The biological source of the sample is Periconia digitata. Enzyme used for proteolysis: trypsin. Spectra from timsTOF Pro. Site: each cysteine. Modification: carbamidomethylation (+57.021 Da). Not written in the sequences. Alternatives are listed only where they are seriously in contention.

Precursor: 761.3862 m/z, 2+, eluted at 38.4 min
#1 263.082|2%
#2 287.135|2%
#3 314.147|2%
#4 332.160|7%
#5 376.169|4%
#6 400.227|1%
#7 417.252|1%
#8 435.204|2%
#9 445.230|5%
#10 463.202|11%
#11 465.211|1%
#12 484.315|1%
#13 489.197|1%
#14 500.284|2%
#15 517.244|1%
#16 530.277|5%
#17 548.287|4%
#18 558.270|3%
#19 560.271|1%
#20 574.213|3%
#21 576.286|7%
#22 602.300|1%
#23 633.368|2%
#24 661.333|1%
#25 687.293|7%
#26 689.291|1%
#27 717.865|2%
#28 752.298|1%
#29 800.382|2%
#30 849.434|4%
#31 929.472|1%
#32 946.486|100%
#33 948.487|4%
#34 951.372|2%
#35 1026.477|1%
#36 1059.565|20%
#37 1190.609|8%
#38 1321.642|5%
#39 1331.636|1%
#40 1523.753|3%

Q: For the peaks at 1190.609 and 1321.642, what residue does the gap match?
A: Taking the difference yields 131.033, in agreement with methionine (M), residue mass 131.040.

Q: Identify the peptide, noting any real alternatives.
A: SLMMLPTDMEIIK (confidence 0.99)

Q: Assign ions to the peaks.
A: 633.37 (y5); 849.43 (y7); 946.49 (y8); 1059.57 (y9); 1190.61 (y10); 1321.64 (y11); 661.33 (y11++); 717.87 (y12++); 332.16 (b3); 463.20 (b4); 576.29 (b5); 484.32 (y4-H2O); 929.47 (y8-NH3); 314.15 (b3-H2O); 558.27 (b5-H2O); 435.20 (a4); 548.29 (a5); 376.17 (internal LMM); 489.20 (internal DMEI); 574.21 (internal PTDME); 687.29 (internal PTDMEI)

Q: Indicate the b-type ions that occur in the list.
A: b3, b4 and b5.

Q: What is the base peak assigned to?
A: The ion y8 gives the peak at m/z 946.486; it corresponds to the last 8 residues (PTDMEIIK), charge 1+.